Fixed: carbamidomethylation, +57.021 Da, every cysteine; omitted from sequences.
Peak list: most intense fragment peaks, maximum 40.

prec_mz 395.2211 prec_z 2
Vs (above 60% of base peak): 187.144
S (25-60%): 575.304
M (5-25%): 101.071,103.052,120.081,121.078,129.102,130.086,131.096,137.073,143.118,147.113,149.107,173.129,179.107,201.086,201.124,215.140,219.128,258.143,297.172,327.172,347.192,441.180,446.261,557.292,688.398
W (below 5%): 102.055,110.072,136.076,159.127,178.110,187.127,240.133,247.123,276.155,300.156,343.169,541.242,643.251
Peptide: TLEVAEK
Posterior probability: 0.99
Mods: none | Explained intensity: 59% | Bonds covered: 5 of 6 | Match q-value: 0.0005 | Protein match: Fructose-bisphosphate aldolase (LOC112283970, A0A2K1LA76) | Residues: 232-238 | Order not shown by the fragments: T1-L2
Peak annotations:
* 147.113 = y(1)
* 276.155 = y(2)
* 347.192 = y(3)
* 446.261 = y(4)
* 575.304 = y(5)
* 215.140 = b(2)
* 129.102 = y(1)-H2O
* 130.086 = y(1)-NH3
* 258.143 = y(2)-H2O
* 557.292 = y(5)-H2O
* 187.144 = a(2)
* 201.086 = int(AE)
* 300.156 = int(EVA)
* 102.055 = E immonium

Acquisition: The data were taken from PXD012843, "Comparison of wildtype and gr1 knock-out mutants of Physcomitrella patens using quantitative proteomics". The sample is from Physcomitrium patens. Sample details: material: protonema; treatment: low light; mixed genotypes: wild type background (plastid roGFP2 sensor line) and gr1 knockout. Digestion enzyme: trypsin. Precursors were fragmented using HCD; instrument: Q Exactive.